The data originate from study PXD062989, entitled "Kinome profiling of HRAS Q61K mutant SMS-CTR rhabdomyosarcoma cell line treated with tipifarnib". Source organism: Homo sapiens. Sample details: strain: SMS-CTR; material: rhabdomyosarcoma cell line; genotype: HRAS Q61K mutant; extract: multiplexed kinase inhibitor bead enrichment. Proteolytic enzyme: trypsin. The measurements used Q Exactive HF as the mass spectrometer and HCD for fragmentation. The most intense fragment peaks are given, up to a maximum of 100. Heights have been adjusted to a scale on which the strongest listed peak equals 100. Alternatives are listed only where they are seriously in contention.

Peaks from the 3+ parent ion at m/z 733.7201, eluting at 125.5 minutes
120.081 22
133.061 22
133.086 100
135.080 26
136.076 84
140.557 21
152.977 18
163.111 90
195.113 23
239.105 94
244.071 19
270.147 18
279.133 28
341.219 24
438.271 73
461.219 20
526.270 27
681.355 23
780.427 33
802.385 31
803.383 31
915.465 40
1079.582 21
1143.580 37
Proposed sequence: PPM(+15.99)AIFELLDYIVNEPPPK, probability 0.99
Modified residues: oxidation on M3
Monoisotopic mass: 2198.1333 Da
Precursor mass error: +2.3 ppm
Bonds covered: 9 of 18
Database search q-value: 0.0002
Protein: Dual specificity mitogen-activated protein kinase kinase 1 (MAP2K1, Q02750)
Observed mass: 2198.138 Da
Residues whose order the peaks leave open: M3-I5, F6-E7, L9-D10, Y11-I12, N14-E15, P17-K19
Peak identities: 341.219 [y3 +PPK], 438.271 [y4 +P], 681.355 [y6 +NE], 780.427 [y7 +V], 195.113 [b2 +PP], 526.270 [b5 +M(+15.99)AI], 802.385 [b7 +FE], 915.465 [b8 +L], 1143.580 [b10 +LD], 1079.582 [b10-CH4SO], 120.081 [imm. F], 136.076 [imm. Y], 803.383 [b7 M+1]